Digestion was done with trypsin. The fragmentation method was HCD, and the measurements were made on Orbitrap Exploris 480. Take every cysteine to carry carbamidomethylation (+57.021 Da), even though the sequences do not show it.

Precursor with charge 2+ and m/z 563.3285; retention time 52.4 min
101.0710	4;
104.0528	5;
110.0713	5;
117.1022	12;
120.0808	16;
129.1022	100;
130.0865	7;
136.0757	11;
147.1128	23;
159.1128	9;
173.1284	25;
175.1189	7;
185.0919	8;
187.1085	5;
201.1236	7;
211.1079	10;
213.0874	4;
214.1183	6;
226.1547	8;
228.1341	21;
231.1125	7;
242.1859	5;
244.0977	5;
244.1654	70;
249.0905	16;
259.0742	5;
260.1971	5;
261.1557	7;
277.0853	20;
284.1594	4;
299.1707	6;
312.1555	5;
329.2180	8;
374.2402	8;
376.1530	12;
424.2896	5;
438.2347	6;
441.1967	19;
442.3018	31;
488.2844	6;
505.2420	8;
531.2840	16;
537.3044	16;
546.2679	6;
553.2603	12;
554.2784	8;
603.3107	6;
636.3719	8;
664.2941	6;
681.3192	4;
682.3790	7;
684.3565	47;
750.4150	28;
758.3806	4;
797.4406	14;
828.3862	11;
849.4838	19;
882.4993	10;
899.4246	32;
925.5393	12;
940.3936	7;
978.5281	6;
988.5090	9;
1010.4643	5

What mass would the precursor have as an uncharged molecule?
From (m/z − 1.00728) × 2 we get 1124.642 Da.

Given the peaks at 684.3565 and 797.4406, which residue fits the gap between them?
The interval measures 113.0841 and matches leucine or isoleucine (L/I), residue mass 113.0841.

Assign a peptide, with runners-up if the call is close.
SIKIPEVDPK, secure, 99%

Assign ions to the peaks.
147.1128 y1; 244.1654 y2; 684.3565 y6; 797.4406 y7; 925.5393 y8; 201.1236 b2; 329.2180 b3; 442.3018 b4; 882.4993 b8; 129.1022 y1-H2O; 130.0865 y1-NH3; 226.1547 y2-H2O; 424.2896 b4-H2O; 173.1284 a2; 312.1555 internal VDP; 441.1967 internal PEVD
Likely co-fragmented peptide: M[Oxidation]EVNVYNIK/2 at m/z 563.28, with 260.1971 y2; 277.0853 b2; 374.2402 y3; 376.1530 b3; 537.3044 y4; 636.3719 y5; 750.4150 y6; 849.4838 y7; 978.5281 y8